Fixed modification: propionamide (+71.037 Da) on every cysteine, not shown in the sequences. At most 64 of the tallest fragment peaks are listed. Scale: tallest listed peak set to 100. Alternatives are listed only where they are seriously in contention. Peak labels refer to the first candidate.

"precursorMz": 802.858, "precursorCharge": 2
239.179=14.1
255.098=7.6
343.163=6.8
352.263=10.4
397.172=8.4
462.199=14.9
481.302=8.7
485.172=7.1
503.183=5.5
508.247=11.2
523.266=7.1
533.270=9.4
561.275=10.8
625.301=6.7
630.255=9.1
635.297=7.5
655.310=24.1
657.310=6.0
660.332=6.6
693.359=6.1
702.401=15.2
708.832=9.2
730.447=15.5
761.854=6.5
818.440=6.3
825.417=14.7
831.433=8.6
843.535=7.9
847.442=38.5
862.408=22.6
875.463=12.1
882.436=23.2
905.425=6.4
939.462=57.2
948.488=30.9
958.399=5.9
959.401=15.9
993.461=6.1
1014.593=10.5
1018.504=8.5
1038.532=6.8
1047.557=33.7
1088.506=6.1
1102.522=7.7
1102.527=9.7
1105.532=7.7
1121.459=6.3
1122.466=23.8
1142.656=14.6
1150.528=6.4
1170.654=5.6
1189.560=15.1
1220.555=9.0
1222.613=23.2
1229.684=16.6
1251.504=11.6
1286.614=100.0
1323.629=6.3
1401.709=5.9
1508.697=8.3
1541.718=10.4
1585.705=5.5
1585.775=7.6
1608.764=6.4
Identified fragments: 255.098 [b2-CH4SO], 462.199 [internal-PSYGG], 485.172 [b4-H2O], 503.183 [b4], 508.247 [y4], 635.297 [y12-NH3++], 655.310 [y5], 818.440 [y8-CH4SO], 825.417 [y7], 875.463 [y9-CH4SO], 882.436 [y8], 939.462 [y9], 1038.532 [y10-CH4SO], 1102.522 [y10], 1189.560 [y11], 1222.613 [y12-CH4SO], 1286.614 [y12]
Match: (ac)-M(ox)EPSYGGGLFDM(ox)VK
Certainty: 99%
Formula: C70H105N15O24S2 | Theoretical neutral mass: 1603.6898 Da | Matched intensity: 40% | Cleavages seen: 8 of 13 | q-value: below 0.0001

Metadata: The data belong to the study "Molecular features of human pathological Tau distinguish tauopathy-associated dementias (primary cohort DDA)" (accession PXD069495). Sample source (organism): Homo sapiens. Proteins were cut into peptides with trypsin. Measured on timsTOF Pro.